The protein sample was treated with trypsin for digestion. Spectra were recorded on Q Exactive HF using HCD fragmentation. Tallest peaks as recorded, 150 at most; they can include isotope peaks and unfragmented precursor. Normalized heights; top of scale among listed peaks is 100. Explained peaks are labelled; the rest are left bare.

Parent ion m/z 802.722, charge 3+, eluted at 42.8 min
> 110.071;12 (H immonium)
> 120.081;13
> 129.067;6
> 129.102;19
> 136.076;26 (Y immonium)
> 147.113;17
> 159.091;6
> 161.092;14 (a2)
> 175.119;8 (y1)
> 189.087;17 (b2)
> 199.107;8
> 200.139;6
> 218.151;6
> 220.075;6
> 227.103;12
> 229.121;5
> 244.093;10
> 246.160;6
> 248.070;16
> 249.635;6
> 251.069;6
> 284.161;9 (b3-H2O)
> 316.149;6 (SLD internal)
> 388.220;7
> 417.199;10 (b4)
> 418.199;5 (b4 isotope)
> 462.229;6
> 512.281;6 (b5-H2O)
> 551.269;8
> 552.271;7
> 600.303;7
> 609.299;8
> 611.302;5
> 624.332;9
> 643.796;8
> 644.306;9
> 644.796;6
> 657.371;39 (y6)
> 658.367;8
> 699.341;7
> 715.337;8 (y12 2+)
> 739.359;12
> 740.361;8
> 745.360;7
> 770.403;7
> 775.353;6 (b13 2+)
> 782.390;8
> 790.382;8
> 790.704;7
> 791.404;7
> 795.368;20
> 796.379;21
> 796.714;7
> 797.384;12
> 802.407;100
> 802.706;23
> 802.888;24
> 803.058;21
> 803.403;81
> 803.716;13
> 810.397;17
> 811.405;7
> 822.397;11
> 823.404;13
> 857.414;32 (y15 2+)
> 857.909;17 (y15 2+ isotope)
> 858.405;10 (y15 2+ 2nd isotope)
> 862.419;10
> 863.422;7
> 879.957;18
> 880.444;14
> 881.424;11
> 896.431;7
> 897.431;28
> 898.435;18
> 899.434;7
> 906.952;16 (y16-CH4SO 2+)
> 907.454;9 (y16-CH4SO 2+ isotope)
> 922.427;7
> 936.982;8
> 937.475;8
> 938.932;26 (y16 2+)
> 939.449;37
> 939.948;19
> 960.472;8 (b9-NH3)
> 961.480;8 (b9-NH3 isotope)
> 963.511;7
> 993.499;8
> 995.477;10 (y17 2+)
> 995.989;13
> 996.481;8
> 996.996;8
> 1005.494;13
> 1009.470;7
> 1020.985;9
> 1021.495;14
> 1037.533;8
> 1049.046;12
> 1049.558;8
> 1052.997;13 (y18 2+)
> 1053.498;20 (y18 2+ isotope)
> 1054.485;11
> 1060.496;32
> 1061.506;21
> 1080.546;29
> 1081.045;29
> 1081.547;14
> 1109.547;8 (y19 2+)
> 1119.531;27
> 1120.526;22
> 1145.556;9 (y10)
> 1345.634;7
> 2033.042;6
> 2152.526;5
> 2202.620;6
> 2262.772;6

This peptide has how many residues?
Number of residues: 21.

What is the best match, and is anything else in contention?
TSLDLYANVM[Oxidation]HC[Carbamidomethyl]QSLPGVQTR
Chance of being right: 99%
Other contenders: none
Probably mixed in: GAWVHPEIDNPEYSADSNIYK (3+, m/z 802.37): b2 129.067, y1 147.113, y5 624.332, y6 739.359, y7 810.397, y8 897.431, y9 1060.496, b10 1119.531